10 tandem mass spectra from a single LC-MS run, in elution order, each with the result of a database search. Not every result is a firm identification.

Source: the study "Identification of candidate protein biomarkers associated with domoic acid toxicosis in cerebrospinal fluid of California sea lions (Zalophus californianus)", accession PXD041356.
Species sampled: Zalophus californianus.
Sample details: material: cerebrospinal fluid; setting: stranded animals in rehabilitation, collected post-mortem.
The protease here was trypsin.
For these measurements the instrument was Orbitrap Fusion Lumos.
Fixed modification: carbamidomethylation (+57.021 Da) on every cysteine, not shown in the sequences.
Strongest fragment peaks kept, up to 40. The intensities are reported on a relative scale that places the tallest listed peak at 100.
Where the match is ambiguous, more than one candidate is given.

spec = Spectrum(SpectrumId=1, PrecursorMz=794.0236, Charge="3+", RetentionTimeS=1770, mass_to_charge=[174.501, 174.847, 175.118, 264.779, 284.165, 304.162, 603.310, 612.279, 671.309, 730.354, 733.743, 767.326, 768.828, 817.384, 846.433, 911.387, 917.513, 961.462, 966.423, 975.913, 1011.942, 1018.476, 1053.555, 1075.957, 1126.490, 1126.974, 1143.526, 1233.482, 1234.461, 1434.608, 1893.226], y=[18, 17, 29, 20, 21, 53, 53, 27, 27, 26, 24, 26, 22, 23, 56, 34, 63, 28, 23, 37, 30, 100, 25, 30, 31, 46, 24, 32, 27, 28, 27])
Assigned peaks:
y1 +R	175.118
y2 +E	304.162
y5 +GLE	603.310
y8 +GSV	846.433
y9 +D	961.462
y10 +G	1018.476
b11	1233.482
b14^2 +KGD	767.326
y18-H2O^2	966.423
Leading candidate: KTEAEEEEDGDKGDGSVGLEER picked at isotope +1 [90%]
Elemental formula: C94H151N27O45
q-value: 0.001
Source protein: Sushi domain-containing protein 5 (SUSD5, A0A6J2CFU9)
Location: 376-397

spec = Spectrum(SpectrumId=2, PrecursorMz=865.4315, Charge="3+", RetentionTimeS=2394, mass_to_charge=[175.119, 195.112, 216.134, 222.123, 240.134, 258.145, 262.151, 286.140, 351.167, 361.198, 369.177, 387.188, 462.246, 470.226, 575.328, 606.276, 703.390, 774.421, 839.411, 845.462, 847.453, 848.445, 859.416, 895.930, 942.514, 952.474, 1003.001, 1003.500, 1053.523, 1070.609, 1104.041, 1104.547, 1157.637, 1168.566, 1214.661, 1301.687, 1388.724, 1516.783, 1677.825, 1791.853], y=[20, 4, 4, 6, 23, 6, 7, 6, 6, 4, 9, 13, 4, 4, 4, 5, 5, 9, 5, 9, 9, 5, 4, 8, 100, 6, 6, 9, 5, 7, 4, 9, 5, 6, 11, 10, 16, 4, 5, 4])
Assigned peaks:
y1 +R	175.119
y2 +W	361.198
y3 +T	462.246
y4 +L	575.328
y5 +Q	703.390
y6 +A	774.421
y7 +A	845.462
y8 +P	942.514
y9 +K	1070.609
y10 +S	1157.637
y11 +G	1214.661
y12 +S	1301.687
y13 +S	1388.724
y14 +Q	1516.783
y16^2 +NC	895.930
y17^2 +L	952.474
y18^2 +T	1003.001
y19^2 +T	1053.523
y20^2 +T	1104.041
y21^2 +E	1168.566
b2 +EK	258.145
b3 +E	387.188
b2-H2O	240.134
b3-H2O	369.177
b4-H2O	470.226
b5-H2O^2	286.140
precursor-NH3^3	859.416
internal SK	216.134
y18^2 M+1	1003.500
y20^2 M+1	1104.547
Leading candidate: EKETTTLNCQSSGSKPAAQLTWR picked at isotope +1 [99%]
Elemental formula: C108H177N33O39S
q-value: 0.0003
Source protein: Cell adhesion molecule 3 (CADM3, A0A6J2EDW5)
Location: 176-198

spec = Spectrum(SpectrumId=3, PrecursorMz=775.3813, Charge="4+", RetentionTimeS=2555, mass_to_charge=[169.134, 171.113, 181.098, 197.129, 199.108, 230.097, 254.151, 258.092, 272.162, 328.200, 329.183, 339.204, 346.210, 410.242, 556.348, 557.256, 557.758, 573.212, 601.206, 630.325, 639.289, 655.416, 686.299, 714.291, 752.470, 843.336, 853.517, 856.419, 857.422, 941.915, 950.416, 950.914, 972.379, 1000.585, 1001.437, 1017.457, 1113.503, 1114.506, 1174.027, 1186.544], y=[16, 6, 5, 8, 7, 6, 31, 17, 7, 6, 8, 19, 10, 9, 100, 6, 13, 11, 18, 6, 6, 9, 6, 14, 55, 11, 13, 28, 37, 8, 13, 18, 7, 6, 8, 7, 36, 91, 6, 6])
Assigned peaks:
y3 +QAK	346.210
y5 +PI	556.348
y6 +V	655.416
y7 +P	752.470
y8 +T	853.517
y9 +F	1000.585
b5	601.206
b6 +L	714.291
b7 +E	843.336
b8 +E	972.379
b16^2	950.416
y3-H2O	328.200
y3-NH3	329.183
a5	573.212
a6	686.299
internal PIQ	339.204
internal PIQA	410.242
b16^2 M+1	950.914
Leading candidate: SSCEHLEESNTERPKDPTFTPVPIQAK picked at isotope +1 [90%]
Elemental formula: C132H209N37O47S
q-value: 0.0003
Source protein: Angiotensinogen (AGT, A0A6J2D9B9)
Location: 40-66

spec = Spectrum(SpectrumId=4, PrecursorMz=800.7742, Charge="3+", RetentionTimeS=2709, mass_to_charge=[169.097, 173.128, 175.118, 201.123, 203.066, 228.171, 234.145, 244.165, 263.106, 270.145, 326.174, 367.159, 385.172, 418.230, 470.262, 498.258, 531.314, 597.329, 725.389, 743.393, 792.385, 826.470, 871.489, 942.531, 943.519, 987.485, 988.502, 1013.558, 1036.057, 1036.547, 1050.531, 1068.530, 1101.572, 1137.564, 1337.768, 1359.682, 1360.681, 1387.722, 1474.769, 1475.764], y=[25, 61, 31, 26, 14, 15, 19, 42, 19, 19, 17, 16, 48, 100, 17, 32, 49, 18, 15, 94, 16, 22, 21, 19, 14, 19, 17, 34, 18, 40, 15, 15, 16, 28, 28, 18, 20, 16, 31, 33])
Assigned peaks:
y2 +SK	234.145
y4 +PS	418.230
y5 +I	531.314
y7 +PD	743.393
y8 +K	871.489
y9 +A	942.531
y10 +A	1013.558
y15	1474.769
y21^2	1036.057
b2 +TV	201.123
b8	826.470
y7-H2O	725.389
a2	173.128
internal PA	169.097
internal VK	228.171
internal PAT	270.145
internal PATD	385.172
internal PATDI	498.258
y15 M+1	1475.764
Leading candidate: TVKPATDIVSSSSIAAKPDIPSSK picked at isotope +1 [99%]
Elemental formula: C104H179N27O37
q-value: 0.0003
Source protein: Protein piccolo (PCLO, A0A6P9FBJ6)
Location: 743-766

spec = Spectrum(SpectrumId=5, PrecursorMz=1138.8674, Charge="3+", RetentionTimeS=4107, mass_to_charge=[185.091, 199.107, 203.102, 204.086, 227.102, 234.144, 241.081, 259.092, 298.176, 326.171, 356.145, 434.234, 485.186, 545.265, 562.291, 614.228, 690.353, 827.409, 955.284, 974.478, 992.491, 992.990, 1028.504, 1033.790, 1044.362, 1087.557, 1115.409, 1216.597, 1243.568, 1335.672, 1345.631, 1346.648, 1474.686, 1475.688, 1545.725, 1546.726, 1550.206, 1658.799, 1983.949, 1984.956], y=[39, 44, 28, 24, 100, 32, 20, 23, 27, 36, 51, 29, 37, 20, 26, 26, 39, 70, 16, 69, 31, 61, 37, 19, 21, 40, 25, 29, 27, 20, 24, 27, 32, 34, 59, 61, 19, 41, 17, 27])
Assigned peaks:
y4	434.234
y5 +Q	562.291
y6 +Q	690.353
y7 +H	827.409
y8 +F	974.478
y9 +I	1087.557
y10 +E	1216.597
y11 +E	1345.631
y12 +E	1474.686
y13 +A	1545.725
y14 +L	1658.799
y17 +PEV	1983.949
y17^2	992.491
b2 +TT	203.102
y5-NH3	545.265
b2-H2O	185.091
b3-H2O	298.176
internal PE-CO	199.107
internal PE	227.102
internal EE-H2O	241.081
internal EE	259.092
internal PEV	326.171
internal PEE	356.145
internal PEEE	485.186
internal PEEEE	614.228
y17^2 M+1	992.990
y12 M+1	1475.688
y13 M+1	1546.726
y17 M+1	1984.956
Leading candidate: TTIPEEEEGEEDAPEVLAEEEIFHQQGTTR picked at isotope +1 [90%]
Elemental formula: C144H221N37O59
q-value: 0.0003
Source protein: Lamin-B1 (LMNB1, A0A6J2E328)
Location: 548-577

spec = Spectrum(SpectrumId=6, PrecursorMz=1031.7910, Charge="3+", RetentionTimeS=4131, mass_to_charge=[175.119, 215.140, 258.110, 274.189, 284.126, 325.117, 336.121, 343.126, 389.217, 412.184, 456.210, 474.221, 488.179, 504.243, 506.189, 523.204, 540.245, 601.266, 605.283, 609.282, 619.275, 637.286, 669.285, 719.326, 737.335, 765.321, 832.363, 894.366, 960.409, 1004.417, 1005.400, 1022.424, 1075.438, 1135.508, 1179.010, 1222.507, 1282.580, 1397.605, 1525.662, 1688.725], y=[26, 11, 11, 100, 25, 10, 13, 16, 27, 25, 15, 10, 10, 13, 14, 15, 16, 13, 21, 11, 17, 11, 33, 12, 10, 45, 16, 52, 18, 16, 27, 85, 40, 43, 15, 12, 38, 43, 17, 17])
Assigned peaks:
y1 +R	175.119
y2 +V	274.189
y3 +D	389.217
y4 +D	504.243
y6 +CT	765.321
y7 +E	894.366
y8 +Q	1022.424
y9 +I	1135.508
y10 +F	1282.580
y11 +D	1397.605
y12 +Q	1525.662
y13 +Y	1688.725
y20^2	1179.010
b3 +YDG	336.121
b6 +STI	637.286
y8-H2O	1004.417
y8-NH3	1005.400
b5-H2O	506.189
b6-H2O	619.275
internal TI	215.140
internal EQ	258.110
internal PGE	284.126
internal PGEQ	412.184
internal PGEQGA	540.245
Leading candidate: YDGSTIVPGEQGAEYQDFIQECTDDVR picked at isotope +1 [99%]
Elemental formula: C131H194N34O51S
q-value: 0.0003
Source protein: Coactosin-like protein (COTL1, A0A6J2F2G6)
Location: 31-57

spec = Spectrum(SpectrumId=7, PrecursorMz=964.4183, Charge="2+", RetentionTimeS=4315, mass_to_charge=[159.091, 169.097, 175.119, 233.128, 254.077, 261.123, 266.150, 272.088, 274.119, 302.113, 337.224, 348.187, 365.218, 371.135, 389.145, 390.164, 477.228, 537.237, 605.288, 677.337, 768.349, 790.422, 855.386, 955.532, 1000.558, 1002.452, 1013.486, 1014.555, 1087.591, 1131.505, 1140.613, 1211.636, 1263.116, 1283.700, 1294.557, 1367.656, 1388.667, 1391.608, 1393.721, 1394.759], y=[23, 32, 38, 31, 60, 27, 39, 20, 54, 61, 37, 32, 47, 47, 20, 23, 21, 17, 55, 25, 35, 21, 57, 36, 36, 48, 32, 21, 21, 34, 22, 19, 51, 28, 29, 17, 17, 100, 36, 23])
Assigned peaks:
y4	348.187
y5 +E	477.228
y7 +GA	605.288
y8 +Y	768.349
y9 +S	855.386
y10 +F	1002.452
y12 +YE	1294.557
y13 +P	1391.608
b2 +DW	302.113
b3 +S	389.145
b3-H2O	371.135
a2	274.119
internal PY-CO	233.128
internal PY	261.123
internal PYE	390.164
internal FPYE	537.237
Imm-W	159.091
Leading candidate: DWSFPYEFSYGAEGGSK picked at isotope +1 [99%]
Elemental formula: C90H115N19O29
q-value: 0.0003
Source protein: Atlastin-1 (ATL1, A0A6J2BB14)
Location: 218-234

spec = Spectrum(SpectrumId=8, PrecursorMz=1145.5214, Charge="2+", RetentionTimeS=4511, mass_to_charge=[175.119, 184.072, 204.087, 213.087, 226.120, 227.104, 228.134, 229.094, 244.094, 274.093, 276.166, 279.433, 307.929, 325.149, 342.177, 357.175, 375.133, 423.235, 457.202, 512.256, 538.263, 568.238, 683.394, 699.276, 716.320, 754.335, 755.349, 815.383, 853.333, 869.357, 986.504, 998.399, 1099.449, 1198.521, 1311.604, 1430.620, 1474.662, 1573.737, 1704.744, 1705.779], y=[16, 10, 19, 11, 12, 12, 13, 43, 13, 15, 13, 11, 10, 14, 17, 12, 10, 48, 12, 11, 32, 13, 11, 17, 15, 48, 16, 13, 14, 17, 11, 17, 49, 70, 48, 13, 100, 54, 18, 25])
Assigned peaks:
y1 +R	175.119
y2 +T	276.166
y3 +F	423.235
y4 +D	538.263
y6 +TD	754.335
y7 +D	869.357
y8 +E	998.399
y9 +T	1099.449
y10 +V	1198.521
y11 +I	1311.604
y12 +Y	1474.662
y13 +V	1573.737
b2 +NN	229.094
b3 +L	342.177
b4 +D	457.202
b7 +QMV	815.383
b3-NH3	325.149
b5-NH3	568.238
b6-NH3	699.276
internal NL	228.134
internal DQ	244.094
internal LDQ	357.175
internal DQM	375.133
Leading candidate: NNLDQMVYIVTEDTDDFTR picked at isotope +1 [99%]
Elemental formula: C97H149N25O37S
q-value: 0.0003
Source protein: Phospholipid scramblase (PLSCR4, A0A6J2CFQ8)
Location: 147-165

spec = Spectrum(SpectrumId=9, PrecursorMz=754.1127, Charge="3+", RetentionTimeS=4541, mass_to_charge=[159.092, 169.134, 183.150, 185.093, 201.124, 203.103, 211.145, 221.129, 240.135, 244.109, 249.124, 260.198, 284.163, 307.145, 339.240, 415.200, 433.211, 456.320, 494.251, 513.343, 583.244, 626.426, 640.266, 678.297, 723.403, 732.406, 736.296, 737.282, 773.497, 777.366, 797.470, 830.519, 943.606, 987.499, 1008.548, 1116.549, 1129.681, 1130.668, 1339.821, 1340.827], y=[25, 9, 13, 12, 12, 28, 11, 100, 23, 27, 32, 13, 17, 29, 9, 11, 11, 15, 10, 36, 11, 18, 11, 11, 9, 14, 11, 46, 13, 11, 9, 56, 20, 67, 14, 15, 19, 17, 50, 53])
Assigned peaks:
y2 +IK	260.198
y4 +PV	456.320
y5 +G	513.343
y6 +L	626.426
y7 +F	773.497
y8 +G	830.519
y9 +L	943.606
y10 +W	1129.681
y12 +PI	1339.821
b2 +TF	249.124
b4-H2O	433.211
a2	221.129
internal PI-CO	183.150
internal TT-H2O	185.093
internal TV	201.124
internal TT	203.103
internal PI	211.145
internal KPI	339.240
Imm-W	159.092
y12 M+1	1340.827
Leading candidate: TFTTVIEKPIWLGFLGPVIK picked at isotope +1 [99%]
Elemental formula: C112H175N23O26
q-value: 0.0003
Source protein: Ceruloplasmin (LOC113918504, A0A6J2CL08)
Location: 78-97

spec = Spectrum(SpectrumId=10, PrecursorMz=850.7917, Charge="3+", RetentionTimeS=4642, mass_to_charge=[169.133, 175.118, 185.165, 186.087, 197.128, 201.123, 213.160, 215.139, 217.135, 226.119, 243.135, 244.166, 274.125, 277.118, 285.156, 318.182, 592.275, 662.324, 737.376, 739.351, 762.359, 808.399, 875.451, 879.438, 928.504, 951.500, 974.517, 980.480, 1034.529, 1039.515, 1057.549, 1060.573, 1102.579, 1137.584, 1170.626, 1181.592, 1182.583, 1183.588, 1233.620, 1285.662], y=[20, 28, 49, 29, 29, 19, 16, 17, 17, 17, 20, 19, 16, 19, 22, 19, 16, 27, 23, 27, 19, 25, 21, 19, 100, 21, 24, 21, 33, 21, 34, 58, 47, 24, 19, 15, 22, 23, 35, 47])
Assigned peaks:
y1 +R	175.118
y5	662.324
y9	1034.529
y10 +F	1181.592
y17^2	974.517
b2 +GQ	186.087
b3 +V	285.156
Leading candidate: GQVIGFISQEPVLFGTTIMENIR picked at isotope +1 [80%]; else something unlisted [20%]